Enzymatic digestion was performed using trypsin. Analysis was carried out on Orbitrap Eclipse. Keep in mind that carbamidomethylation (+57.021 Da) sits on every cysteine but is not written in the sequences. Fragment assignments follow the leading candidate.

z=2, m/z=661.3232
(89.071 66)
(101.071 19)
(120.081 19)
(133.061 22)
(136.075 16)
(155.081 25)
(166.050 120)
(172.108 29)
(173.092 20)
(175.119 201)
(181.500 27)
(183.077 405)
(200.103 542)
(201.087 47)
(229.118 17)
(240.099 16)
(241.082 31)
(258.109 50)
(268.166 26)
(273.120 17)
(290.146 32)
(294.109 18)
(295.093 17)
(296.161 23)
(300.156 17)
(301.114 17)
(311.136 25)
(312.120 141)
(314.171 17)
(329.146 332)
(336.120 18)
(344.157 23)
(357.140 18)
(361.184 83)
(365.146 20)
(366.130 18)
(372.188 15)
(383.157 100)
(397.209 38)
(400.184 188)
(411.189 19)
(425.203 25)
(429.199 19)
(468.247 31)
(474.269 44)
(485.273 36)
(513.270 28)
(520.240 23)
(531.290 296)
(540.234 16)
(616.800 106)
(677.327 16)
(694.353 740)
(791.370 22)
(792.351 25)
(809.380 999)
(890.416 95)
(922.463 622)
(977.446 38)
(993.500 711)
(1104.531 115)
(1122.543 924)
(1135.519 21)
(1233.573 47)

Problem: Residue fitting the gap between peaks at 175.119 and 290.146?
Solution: The interval measures 115.027 and matches aspartate (D), residue mass 115.027.

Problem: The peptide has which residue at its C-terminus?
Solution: R, arginine.

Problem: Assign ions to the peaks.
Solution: 101.071 [immonium Q], 136.075 [immonium Y], 172.108 [a2], 173.092 [internal EA-CO], 175.119 [y1], 183.077 [b2-NH3], 200.103 [b2], 201.087 [internal EA], 229.118 [internal ID], 240.099 [internal QE-H2O], 258.109 [internal QE], 273.120 [y2-NH3], 290.146 [y2], 296.161 [internal EAI-H2O], 300.156 [internal AID], 311.136 [b3-H2O], 312.120 [b3-NH3], 314.171 [internal EAI], 329.146 [b3], 336.120 [internal DYG], 344.157 [y3-NH3], 361.184 [y3], 372.188 [a4], 383.157 [b4-NH3], 400.184 [b4], 429.199 [internal EAID], 474.269 [y4], 485.273 [a5], 513.270 [b5], 531.290 [y5], 616.800 [y11-H2O 2+], 677.327 [y6-NH3], 694.353 [y6], 792.351 [y7-NH3], 809.380 [y7], 922.463 [y8], 993.500 [y9], 1104.531 [y10-H2O], 1122.543 [y10], 1233.573 [y11-NH3]

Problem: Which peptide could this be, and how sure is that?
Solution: AQEAIDYGLADR
Confidence: 99%